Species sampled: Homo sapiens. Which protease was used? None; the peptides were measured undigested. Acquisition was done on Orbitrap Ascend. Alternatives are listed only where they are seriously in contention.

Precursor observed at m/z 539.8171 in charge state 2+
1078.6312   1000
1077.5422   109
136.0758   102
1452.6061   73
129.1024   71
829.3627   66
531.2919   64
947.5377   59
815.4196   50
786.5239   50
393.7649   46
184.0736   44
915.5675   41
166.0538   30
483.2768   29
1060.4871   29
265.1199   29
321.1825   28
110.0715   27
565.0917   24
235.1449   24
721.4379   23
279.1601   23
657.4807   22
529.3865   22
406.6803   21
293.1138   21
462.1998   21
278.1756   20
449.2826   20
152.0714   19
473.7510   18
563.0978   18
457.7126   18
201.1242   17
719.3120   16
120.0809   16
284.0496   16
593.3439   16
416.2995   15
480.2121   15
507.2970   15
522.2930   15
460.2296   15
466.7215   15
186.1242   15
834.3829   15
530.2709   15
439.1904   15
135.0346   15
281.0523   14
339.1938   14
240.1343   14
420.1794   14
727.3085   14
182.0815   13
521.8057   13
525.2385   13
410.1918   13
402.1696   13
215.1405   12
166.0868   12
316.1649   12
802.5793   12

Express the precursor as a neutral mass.
Neutral mass: 1077.620 Da; formula: (m/z − 1.00728) × 2.

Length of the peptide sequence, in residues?
8 residues.

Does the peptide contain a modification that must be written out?
None.

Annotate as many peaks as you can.
416.2995,y3 +RKL
529.3865,y4 +I
657.4807,y5 +K
786.5239,y6 +E
393.7649,y6^2
915.5675,y7 +E
293.1138,b2 +YE
947.5377,b7
449.2826,y7-H2O^2
265.1199,a2
1078.6312,parent
136.0758,Y immonium

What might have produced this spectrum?
YEEKIRKL
Confidence in the match: 99%

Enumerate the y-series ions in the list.
y3, y4, y5, y6 and y7.

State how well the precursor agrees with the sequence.
Against the calculated m/z of 539.8164, the error is +1.3 ppm.